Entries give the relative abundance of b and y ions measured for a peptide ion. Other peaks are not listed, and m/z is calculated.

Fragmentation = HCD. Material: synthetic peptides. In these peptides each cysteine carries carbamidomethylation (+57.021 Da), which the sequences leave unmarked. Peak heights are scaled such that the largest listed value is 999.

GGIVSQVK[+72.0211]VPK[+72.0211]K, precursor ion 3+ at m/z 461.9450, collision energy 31
115.050 / 84 "b2+"
147.113 / 399 "y1+"
222.644 / 22 "y3++"
228.134 / 333 "b3+"
327.203 / 123 "b4+"
347.229 / 156 "y2+"
372.237 / 18 "y5++"
414.235 / 57 "b5+"
421.771 / 53 "y6++"
444.282 / 999 "y3+"
519.303 / 17 "b10++"
529.316 / 37 "y8++"
543.350 / 224 "y4+"
578.850 / 13 "y9++"
641.362 / 81 "b7+"
743.466 / 99 "y5+"
842.535 / 120 "y6+"
1057.625 / 12 "y8+"

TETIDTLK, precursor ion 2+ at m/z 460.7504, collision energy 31
147.113 / 357 "y1+"
231.098 / 999 "b2+"
260.197 / 157 "y2+"
295.181 / 15 "y5++"
332.145 / 24 "b3+"
345.705 / 9 "y6++"
361.245 / 93 "y3+"
410.227 / 14 "y7++"
445.229 / 44 "b4+"
476.271 / 226 "y4+"
589.356 / 203 "y5+"
661.304 / 13 "b6+"
690.403 / 605 "y6+"
819.446 / 93 "y7+"

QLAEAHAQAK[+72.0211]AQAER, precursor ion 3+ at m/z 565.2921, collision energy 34
175.119 / 802 "y1+"
242.150 / 74 "b2+"
252.132 / 31 "y4++"
304.162 / 74 "y2+"
313.187 / 23 "b3+"
375.199 / 236 "y3+"
387.709 / 44 "y6++"
425.214 / 23 "b8++"
503.257 / 314 "y4+"
574.294 / 999 "y5+"
591.305 / 234 "y10++"
626.823 / 143 "y11++"
691.345 / 76 "y12++"
721.363 / 68 "b7+"
726.863 / 340 "y13++"
774.410 / 399 "y6+"
783.405 / 82 "y14++"
845.448 / 515 "y7+"
920.458 / 307 "b9+"
973.506 / 541 "y8+"
1044.543 / 477 "y9+"
1181.602 / 51 "y10+"
1252.639 / 25 "y11+"

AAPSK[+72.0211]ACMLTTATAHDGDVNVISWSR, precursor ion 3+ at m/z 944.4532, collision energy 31
143.081 / 161 "b2+"
175.119 / 134 "y1+"
240.134 / 25 "b3+"
262.151 / 66 "y2+"
327.166 / 55 "b4+"
379.679 / 6 "b7++"
448.230 / 62 "y3+"
480.767 / 4 "y8++"
527.282 / 141 "b5+"
535.262 / 268 "y4+"
598.320 / 59 "b6+"
638.307 / 10 "b12++"
648.346 / 150 "y5+"
692.834 / 215 "y12++"
728.352 / 65 "y13++"
747.415 / 68 "y6+"
758.350 / 10 "b7+"
778.876 / 33 "y14++"
814.395 / 108 "y15++"
861.458 / 133 "y7+"
864.919 / 66 "y16++"
878.903 / 3 "b17++"
915.442 / 272 "y17++"
960.526 / 223 "y8+"
971.984 / 134 "y18++"
1002.475 / 999 "b9+"
1037.505 / 191 "y19++"
1042.972 / 10 "b20++"
1075.553 / 36 "y9+"
1092.507 / 2 "b21++"
1103.522 / 1 "b10+"
1132.575 / 240 "y10+"
1153.039 / 3 "y21++"
1247.601 / 269 "y11+"
1275.607 / 22 "b12+"
1329.120 / 4 "b25++"
1384.660 / 210 "y12+"
1455.698 / 99 "y13+"
1556.745 / 82 "y14+"
1627.782 / 36 "y15+"
1728.830 / 64 "y16+"
1829.878 / 23 "y17+"
1942.962 / 11 "y18+"

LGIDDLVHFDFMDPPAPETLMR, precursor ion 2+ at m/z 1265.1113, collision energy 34
171.113 / 9 "b2+"
175.119 / 33 "y1+"
284.197 / 11 "b3+"
306.159 / 9 "y2+"
399.224 / 22 "b4+"
419.243 / 10 "y3+"
514.251 / 77 "b5+"
520.291 / 34 "y4+"
627.335 / 20 "b6+"
649.334 / 5 "y5+"
726.403 / 16 "b7+"
746.387 / 59 "y6+"
817.424 / 13 "y7+"
863.462 / 65 "b8+"
902.413 / 6 "y15++"
914.476 / 36 "y8+"
1008.490 / 6 "y17++"
1010.531 / 35 "b9+"
1011.529 / 999 "y9+"
1125.557 / 26 "b10+"
1126.556 / 24 "y10+"
1257.597 / 9 "y11+"
1272.626 / 14 "b11+"
1403.666 / 5 "b12+"
1404.665 / 35 "y12+"
1518.693 / 71 "b13+"
1519.692 / 93 "y13+"
1666.760 / 22 "y14+"
1803.819 / 17 "y15+"

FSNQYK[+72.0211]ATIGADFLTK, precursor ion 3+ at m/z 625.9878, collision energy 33
147.113 / 106 "y1+"
235.108 / 91 "b2+"
248.160 / 182 "y2+"
349.151 / 29 "b3+"
361.245 / 98 "y3+"
420.698 / 75 "b6++"
432.745 / 20 "y8++"
477.209 / 121 "b4+"
506.740 / 31 "b8++"
508.313 / 169 "y4+"
623.340 / 86 "y5+"
640.273 / 177 "b5+"
694.377 / 111 "y6+"
751.398 / 999 "y7+"
840.389 / 83 "b6+"
864.483 / 258 "y8+"
911.426 / 44 "b7+"
965.530 / 132 "y9+"
1012.473 / 30 "b8+"
1036.567 / 113 "y10+"

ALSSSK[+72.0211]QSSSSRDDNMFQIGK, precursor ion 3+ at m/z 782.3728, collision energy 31
147.113 / 506 "y1+"
185.128 / 948 "b2+"
204.134 / 412 "y2+"
272.160 / 266 "b3+"
317.218 / 362 "y3+"
362.197 / 62 "y6++"
445.277 / 80 "y4+"
446.225 / 39 "b5+"
646.341 / 7 "b6+"
655.812 / 28 "y11++"
699.328 / 78 "y12++"
742.844 / 185 "y13++"
786.360 / 508 "y14++"
837.429 / 90 "y7+"
850.389 / 605 "y15++"
861.431 / 55 "b8+"
877.386 / 51 "b16++"
950.447 / 264 "y16++"
952.456 / 92 "y8+"
993.963 / 371 "y17++"
1035.495 / 9 "b10+"
1037.479 / 407 "y18++"
1080.995 / 999 "y19++"
1484.680 / 18 "y13+"
1571.712 / 5 "y14+"

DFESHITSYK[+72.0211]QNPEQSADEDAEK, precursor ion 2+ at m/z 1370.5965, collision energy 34
347.193 / 466 "y3+"
591.262 / 569 "y5+"
616.236 / 879 "b5+"
729.320 / 999 "b6+"
830.368 / 598 "b7+"
1218.512 / 886 "y11+"

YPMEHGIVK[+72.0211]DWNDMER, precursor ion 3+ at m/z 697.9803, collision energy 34
175.119 / 999 "y1+"
358.147 / 122 "b6++"
435.202 / 259 "y3+"
550.229 / 245 "y4+"
664.272 / 471 "y5+"
715.287 / 138 "b6+"
828.371 / 214 "b7+"
829.369 / 136 "b13++"
850.351 / 444 "y6+"
927.439 / 145 "b8+"
965.378 / 376 "y7+"
1165.494 / 282 "y8+"
1264.563 / 83 "y9+"

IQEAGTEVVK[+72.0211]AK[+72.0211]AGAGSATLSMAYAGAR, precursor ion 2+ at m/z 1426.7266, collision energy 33
175.119 / 156 "y1+"
242.150 / 197 "b2+"
246.156 / 33 "y2+"
303.178 / 161 "y3+"
371.193 / 179 "b3+"
374.215 / 238 "y4+"
442.230 / 76 "b4+"
499.251 / 35 "b5+"
537.278 / 196 "y5+"
600.299 / 60 "b6+"
608.315 / 180 "y6+"
729.341 / 134 "b7+"
739.356 / 128 "y7+"
826.388 / 341 "y8+"
828.410 / 151 "b8+"
927.478 / 78 "b9+"
939.472 / 176 "y9+"
1040.519 / 190 "y10+"
1111.556 / 158 "y11+"
1127.594 / 42 "b10+"
1198.589 / 167 "y12+"
1255.610 / 616 "y13+"
1326.647 / 218 "y14+"
1383.669 / 999 "y15+"
1398.747 / 23 "b12+"
1454.706 / 991 "y16+"
1654.822 / 527 "y17+"
1725.859 / 550 "y18+"
1925.975 / 307 "y19+"

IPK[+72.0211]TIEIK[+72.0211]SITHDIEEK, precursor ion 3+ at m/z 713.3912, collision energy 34
147.113 / 353 "y1+"
211.144 / 152 "b2+"
276.155 / 472 "y2+"
377.721 / 11 "b6++"
385.688 / 155 "y6++"
405.198 / 136 "y3+"
411.260 / 390 "b3+"
436.211 / 214 "y7++"
492.753 / 74 "y8++"
512.308 / 331 "b4+"
518.282 / 258 "y4+"
534.321 / 20 "b8++"
536.269 / 117 "y9++"
577.837 / 21 "b9++"
625.392 / 89 "b5+"
633.309 / 344 "y5+"
636.328 / 159 "y10++"
692.870 / 153 "y11++"
753.432 / 29 "b12++"
754.435 / 594 "b6+"
757.391 / 139 "y12++"
770.368 / 551 "y6+"
810.946 / 228 "b13++"
813.933 / 137 "y13++"
864.457 / 385 "y14++"
867.519 / 177 "b7+"
871.416 / 826 "y7+"
932.009 / 64 "b15++"
964.515 / 185 "y15++"
984.500 / 300 "y8+"
1013.041 / 173 "y16++"
1067.635 / 38 "b8+"
1071.532 / 999 "y9+"
1154.667 / 28 "b9+"
1271.648 / 375 "y10+"
1384.732 / 150 "y11+"
1513.774 / 161 "y12+"
1626.859 / 60 "y13+"
1727.906 / 51 "y14+"

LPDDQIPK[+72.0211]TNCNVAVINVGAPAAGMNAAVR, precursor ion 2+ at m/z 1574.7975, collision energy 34
175.119 / 497 "y1+"
569.257 / 954 "b5+"
682.341 / 202 "b6+"
957.493 / 999 "y10+"
1085.552 / 891 "y12+"
1184.620 / 253 "y13+"
1298.663 / 647 "y14+"
1411.747 / 448 "y15+"
1581.853 / 279 "y17+"

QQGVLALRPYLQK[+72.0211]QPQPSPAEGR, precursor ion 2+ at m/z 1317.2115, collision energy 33
175.119 / 490 "y1+"
232.140 / 999 "y2+"
314.146 / 128 "b3+"
413.214 / 200 "b4+"
529.273 / 301 "y5+"
713.358 / 333 "y7+"
866.521 / 378 "b8+"
938.469 / 634 "y9+"
1066.528 / 201 "y10+"
1507.786 / 165 "y13+"
1567.896 / 230 "b13+"
1695.954 / 558 "b14+"
1767.902 / 563 "y15+"
1921.065 / 283 "b16+"

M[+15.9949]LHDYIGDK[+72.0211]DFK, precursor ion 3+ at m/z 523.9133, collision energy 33
147.113 / 229 "y1+"
257.110 / 24 "b4++"
261.127 / 14 "b2+"
294.181 / 356 "y2+"
305.166 / 15 "y4++"
338.642 / 22 "b5++"
362.679 / 19 "y5++"
391.190 / 25 "y6++"
398.186 / 80 "b3+"
409.208 / 153 "y3+"
513.213 / 390 "b4+"
609.324 / 277 "y4+"
676.276 / 535 "b5+"
724.351 / 139 "y5+"
781.373 / 999 "y6+"
789.360 / 40 "b6+"
846.381 / 12 "b7+"
894.457 / 44 "y7+"
961.408 / 14 "b8+"